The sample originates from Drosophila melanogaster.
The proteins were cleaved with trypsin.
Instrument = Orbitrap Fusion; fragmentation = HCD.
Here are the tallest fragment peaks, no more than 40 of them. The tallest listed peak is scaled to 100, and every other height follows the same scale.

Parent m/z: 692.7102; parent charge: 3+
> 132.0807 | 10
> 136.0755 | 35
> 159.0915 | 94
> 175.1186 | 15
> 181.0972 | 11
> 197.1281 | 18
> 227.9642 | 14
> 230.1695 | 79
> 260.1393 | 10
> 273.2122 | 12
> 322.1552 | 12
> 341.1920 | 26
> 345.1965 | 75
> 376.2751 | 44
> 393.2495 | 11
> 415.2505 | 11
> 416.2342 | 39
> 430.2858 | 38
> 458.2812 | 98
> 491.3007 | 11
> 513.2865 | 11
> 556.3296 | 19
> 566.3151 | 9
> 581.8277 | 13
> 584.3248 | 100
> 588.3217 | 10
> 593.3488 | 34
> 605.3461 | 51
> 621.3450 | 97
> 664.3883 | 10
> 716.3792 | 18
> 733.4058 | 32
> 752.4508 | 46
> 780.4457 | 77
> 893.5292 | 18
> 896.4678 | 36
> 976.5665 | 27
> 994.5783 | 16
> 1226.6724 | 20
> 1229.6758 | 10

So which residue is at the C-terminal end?
K, lysine.

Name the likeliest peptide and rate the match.
1) [+229.1629]-GEPAPVITWYQNDK[+229.1629] [99%]

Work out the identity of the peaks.
immonium Y (136.0755); immonium W (159.0915); internal-PV (197.1281); tag ion (230.1695); y1 (376.2751); b2 (416.2342); y2 (491.3007); b3 (513.2865); a4 (556.3296); b4-H2O (566.3151); b4 (584.3248); y3-NH3 (588.3217); y3 (605.3461); y4-NH3 (716.3792); y4 (733.4058); a6 (752.4508); b6 (780.4457); b7 (893.5292); y5 (896.4678); b8-H2O (976.5665); b8 (994.5783)

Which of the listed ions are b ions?
b2, b3, b4, b6, b7 and b8.